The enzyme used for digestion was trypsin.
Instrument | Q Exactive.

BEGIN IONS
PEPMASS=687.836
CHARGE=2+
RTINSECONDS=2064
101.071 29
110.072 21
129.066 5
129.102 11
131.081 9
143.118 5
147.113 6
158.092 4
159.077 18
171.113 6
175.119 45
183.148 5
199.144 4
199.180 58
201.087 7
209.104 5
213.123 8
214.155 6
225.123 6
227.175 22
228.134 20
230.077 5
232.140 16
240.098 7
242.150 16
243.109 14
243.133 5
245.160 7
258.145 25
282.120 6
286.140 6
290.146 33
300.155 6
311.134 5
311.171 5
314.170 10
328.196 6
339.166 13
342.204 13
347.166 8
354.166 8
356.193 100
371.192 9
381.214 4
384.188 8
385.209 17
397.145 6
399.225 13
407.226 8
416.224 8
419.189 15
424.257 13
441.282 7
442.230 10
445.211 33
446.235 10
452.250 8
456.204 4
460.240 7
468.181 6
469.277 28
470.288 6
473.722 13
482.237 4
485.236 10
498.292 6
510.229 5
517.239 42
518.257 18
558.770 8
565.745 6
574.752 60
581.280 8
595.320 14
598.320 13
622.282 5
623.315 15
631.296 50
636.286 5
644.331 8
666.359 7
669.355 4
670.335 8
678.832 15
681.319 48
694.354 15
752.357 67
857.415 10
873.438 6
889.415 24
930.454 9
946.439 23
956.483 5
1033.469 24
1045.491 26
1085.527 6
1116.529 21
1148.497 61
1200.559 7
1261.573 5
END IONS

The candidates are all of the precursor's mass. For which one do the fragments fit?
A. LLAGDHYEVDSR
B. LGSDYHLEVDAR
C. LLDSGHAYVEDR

Answer: C
Series b and y, matched ions: 7 for A, 6 for B and 24 for C.

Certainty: 0.99
Annotation:
y6 752.357
y10 1148.497
y10^2 574.752
a2 199.180
y11^2 631.296
y5 681.319
y1 175.119
y9^2 517.239
y7^2 445.211
y2 290.146
y9 1033.469
y7 889.415
y8 946.439
b2 227.175
H immonium 110.072
y4 518.257
b7 694.354
b6 623.315
y3 419.189
precursor-H2O^2 678.832
a6 595.320
y8^2 473.722
b3 342.204
b8 857.415
a7 666.359
b11 1200.559
b10 1085.527
int DSGH 397.145
int SGH 282.120
y10-H2O^2 565.745
b9 956.483
y11-H2O^2 622.282
int HA 209.104
y11 1261.573
y1-NH3 158.092